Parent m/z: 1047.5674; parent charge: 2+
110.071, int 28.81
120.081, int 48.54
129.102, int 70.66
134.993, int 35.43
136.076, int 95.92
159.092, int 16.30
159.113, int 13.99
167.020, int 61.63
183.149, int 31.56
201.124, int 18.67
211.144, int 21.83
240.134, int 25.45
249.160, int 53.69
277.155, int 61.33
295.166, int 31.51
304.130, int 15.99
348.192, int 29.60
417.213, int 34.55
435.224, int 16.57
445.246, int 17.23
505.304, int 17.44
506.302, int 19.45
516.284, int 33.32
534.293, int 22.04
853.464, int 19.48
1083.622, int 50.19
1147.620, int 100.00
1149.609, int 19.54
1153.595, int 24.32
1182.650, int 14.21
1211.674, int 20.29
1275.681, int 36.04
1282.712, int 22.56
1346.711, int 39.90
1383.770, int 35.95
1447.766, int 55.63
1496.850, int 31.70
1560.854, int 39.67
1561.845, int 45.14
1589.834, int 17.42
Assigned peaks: {"295.17": "y2", "505.30": "y4", "1147.62": "y9", "1275.68": "y10", "1346.71": "y11", "1447.77": "y12", "1560.85": "y13", "277.16": "b2", "348.19": "b3", "435.22": "b4", "534.29": "b5", "1589.83": "b14", "1083.62": "y9-CH4SO", "1211.67": "y10-CH4SO", "1282.71": "y11-CH4SO", "1383.77": "y12-CH4SO", "1496.85": "y13-CH4SO", "417.21": "b4-H2O", "516.28": "b5-H2O", "249.16": "a2", "506.30": "a5", "1561.85": "a14", "183.15": "int. PI-CO", "211.14": "int. PI", "136.08": "imm Y"}
Best match: LYASVLTAQPRLM(+15.99)EPIYL, firm, 99%
Modifications: oxidation on M13
Chemical formula: C97H156N22O27S
Calculated monoisotopic mass: 2093.1231 Da
Error: -1.4 ppm
Explained intensity: 69%
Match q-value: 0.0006
Protein match: Elongation factor 2 (EEF2, P13639)
Protein positions: 729-746
Taxon: Homo sapiens
Neutral mass: 2093.120 Da

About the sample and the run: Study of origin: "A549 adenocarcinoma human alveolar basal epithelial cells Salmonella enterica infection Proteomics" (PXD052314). Species listed for the study: Escherichia coli and Homo sapiens. Sample details: strain: A549; material: cells. The peptides went into the measurement without being digested by a protease. Acquisition: HCD on Orbitrap Exploris 480.